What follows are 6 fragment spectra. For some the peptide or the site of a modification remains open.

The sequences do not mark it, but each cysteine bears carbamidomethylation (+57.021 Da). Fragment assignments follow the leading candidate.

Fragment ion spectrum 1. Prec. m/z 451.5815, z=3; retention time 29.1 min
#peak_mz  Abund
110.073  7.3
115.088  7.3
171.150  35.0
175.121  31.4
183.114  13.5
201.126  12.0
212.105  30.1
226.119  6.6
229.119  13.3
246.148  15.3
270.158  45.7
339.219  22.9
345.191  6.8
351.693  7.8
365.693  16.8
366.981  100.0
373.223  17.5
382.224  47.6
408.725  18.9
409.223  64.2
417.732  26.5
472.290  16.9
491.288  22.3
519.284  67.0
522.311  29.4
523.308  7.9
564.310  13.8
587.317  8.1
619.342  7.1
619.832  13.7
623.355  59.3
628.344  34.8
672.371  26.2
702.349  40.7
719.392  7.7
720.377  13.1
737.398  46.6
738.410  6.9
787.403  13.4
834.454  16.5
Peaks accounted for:
| m/z | ion |
|---|---|
| 519.284 | b4 |
| 409.223 | y3 |
| 623.355 | y5 |
| 382.224 | b3 |
| 737.398 | y6 |
| 628.344 | y10 2+ |
| 175.121 | y1 |
| 212.105 | internal PN |
| 522.311 | y4 |
| 417.732 | y7 2+ |
| 491.288 | a4 |
| 408.725 | y7-H2O 2+ |
| 365.693 | b6 2+ |
| 834.454 | y7 |
| 564.310 | y9 2+ |
| 619.832 | y10-NH3 2+ |
| 183.114 | internal LS-H2O |
| 720.377 | y6-NH3 |
| 201.126 | internal LS |
| 719.392 | y6-H2O |
| 110.073 | H immonium |
| 619.342 | y10-H2O 2+ |
| 226.119 | b2 |
Putative IDs:
  PQRHPNTLSFR - high
PTMs: none
Formula: C59H93N21O16
Share of listed intensity explained: 61%
Bonds covered: 9 of 10

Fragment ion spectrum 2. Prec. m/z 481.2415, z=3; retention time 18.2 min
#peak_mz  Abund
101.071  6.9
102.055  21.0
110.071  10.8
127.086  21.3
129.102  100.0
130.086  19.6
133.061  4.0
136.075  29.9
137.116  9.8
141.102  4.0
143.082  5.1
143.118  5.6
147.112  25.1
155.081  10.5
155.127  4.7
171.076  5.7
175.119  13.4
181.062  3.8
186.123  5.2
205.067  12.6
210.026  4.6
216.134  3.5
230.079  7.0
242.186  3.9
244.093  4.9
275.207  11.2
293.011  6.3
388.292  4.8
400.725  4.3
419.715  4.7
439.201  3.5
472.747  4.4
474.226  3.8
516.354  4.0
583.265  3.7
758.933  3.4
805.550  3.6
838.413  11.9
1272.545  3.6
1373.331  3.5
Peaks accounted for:
| m/z | ion |
|---|---|
| 129.102 | y1-H2O |
| 136.075 | Y immonium |
| 147.112 | y1 |
| 102.055 | E immonium |
| 130.086 | y1-NH3 |
| 275.207 | y2 |
| 101.071 | Q immonium |
| 388.292 | y3 |
| 516.354 | y4 |
| 439.201 | b3 |
Putative IDs:
  KYM(ox)EENDQLKK - medium
  (ac)-EMDHKQDQLKK - very low

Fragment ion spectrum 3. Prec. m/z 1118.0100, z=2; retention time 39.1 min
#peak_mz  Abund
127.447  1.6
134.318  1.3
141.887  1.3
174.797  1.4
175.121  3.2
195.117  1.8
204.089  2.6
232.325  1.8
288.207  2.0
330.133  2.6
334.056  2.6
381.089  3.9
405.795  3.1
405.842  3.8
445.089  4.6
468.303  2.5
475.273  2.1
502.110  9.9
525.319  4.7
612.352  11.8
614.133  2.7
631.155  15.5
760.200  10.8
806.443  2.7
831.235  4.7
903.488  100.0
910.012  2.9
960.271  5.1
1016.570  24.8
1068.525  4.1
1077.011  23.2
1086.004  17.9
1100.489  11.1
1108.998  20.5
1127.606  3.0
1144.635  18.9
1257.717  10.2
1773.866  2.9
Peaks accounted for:
| m/z | ion |
|---|---|
| 903.488 | y9 |
| 1016.570 | y10 |
| 1144.635 | y11 |
| 612.352 | y6 |
| 1257.717 | y12 |
| 525.319 | y5 |
| 175.121 | y1 |
| 1127.606 | y11-NH3 |
| 330.133 | internal EEA |
| 195.117 | internal PP |
Putative IDs:
  (carb)-MCQGEEAELQLPGHSGPPVR - fairly high
PTMs: carbamylation on the N-terminus
Formula: C92H147N29O32S2
Share of listed intensity explained: 52%
Bonds covered: 7 of 19

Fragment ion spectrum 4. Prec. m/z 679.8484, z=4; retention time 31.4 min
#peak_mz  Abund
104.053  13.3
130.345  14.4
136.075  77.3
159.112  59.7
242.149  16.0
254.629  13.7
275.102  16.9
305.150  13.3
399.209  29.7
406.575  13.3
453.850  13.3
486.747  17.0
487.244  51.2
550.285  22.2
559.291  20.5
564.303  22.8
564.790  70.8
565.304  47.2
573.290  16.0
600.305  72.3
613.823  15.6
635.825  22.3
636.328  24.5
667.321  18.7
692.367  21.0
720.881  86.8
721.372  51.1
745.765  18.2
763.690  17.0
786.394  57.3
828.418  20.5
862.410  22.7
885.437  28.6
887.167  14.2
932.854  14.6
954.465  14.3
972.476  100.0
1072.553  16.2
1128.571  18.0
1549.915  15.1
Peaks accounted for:
| m/z | ion |
|---|---|
| 972.476 | y9 |
| 720.881 | y15 2+ |
| 136.075 | Y immonium |
| 600.305 | y12 2+ |
| 564.790 | y11 2+ |
| 786.394 | y16 2+ |
| 399.209 | y3 |
| 885.437 | y8 |
| 636.328 | y13 2+ isotope |
| 862.410 | b7 |
| 635.825 | y13 2+ |
| 692.367 | y14 2+ |
| 828.418 | y7 |
| 667.321 | b12 2+ |
| 1128.571 | y11 |
| 486.747 | y9 2+ |
| 275.102 | b2-NH3 |
| 573.290 | b10 2+ |
| 242.149 | internal QI |
| 954.465 | y9-H2O |
| 104.053 | M immonium |
Putative IDs:
  YQM(ox)RPLGPSVMGLAAGVSGTSQISHR - fairly high
PTMs: oxidation on M3
Formula: C115H190N36O36S2
Share of listed intensity explained: 63%
Bonds covered: 11 of 25

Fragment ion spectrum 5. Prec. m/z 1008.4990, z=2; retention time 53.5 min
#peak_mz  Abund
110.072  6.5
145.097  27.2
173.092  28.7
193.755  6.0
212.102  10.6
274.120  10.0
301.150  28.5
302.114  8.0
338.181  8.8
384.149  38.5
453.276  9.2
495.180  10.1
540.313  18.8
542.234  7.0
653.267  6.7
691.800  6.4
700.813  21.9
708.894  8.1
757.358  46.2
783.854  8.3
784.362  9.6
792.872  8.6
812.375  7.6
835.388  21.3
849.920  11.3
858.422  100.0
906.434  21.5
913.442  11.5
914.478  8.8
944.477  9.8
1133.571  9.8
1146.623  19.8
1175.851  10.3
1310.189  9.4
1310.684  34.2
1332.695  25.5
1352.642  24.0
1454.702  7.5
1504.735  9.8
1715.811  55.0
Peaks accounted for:
| m/z | ion |
|---|---|
| 858.422 | y15 2+ |
| 1715.811 | y15 |
| 384.149 | internal PNGD |
| 173.092 | b2 |
| 301.150 | b3 |
| 145.097 | a2 |
| 1332.695 | y11 |
| 1146.623 | y10 |
| 540.313 | y5 |
| 913.442 | y16-H2O 2+ |
| 849.920 | y15-NH3 2+ |
| 212.102 | internal PN |
| 274.120 | internal DW-CO |
| 1504.735 | y13 |
| 453.276 | y4 |
| 338.181 | internal LSH |
| 302.114 | internal DW |
| 110.072 | H immonium |
Putative IDs:
  TAQPNGDWTYQTLSHLAL - fairly high
PTMs: none
Formula: C90H134N24O29
Share of listed intensity explained: 59%
Bonds covered: 7 of 17

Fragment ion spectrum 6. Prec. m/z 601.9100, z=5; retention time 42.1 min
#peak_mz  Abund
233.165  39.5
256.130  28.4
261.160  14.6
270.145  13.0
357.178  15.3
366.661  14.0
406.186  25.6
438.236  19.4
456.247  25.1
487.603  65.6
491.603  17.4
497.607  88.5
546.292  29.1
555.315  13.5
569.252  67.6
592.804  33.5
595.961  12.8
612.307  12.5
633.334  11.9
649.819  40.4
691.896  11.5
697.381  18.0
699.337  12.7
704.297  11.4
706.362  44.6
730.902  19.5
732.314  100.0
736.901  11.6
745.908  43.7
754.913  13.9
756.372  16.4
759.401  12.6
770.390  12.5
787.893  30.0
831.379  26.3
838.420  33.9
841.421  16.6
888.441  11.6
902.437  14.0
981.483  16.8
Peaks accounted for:
| m/z | ion |
|---|---|
| 706.362 | y12 2+ |
| 649.819 | y11 2+ |
| 838.420 | y14 2+ |
| 787.893 | y13 2+ |
| 546.292 | y5 |
| 256.130 | b3-H2O |
| 456.247 | b5-H2O |
| 981.483 | y17 2+ |
| 555.315 | b6-H2O |
Putative IDs:
  SSVVTVPSSSLGTQTYICNVNHKPSNTK - fairly high
PTMs: only the fixed ones
Formula: C127H209N37O45S
Share of listed intensity explained: 25%
Bonds covered: 6 of 27

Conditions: Taxon: Homo sapiens. Fragmentation | HCD.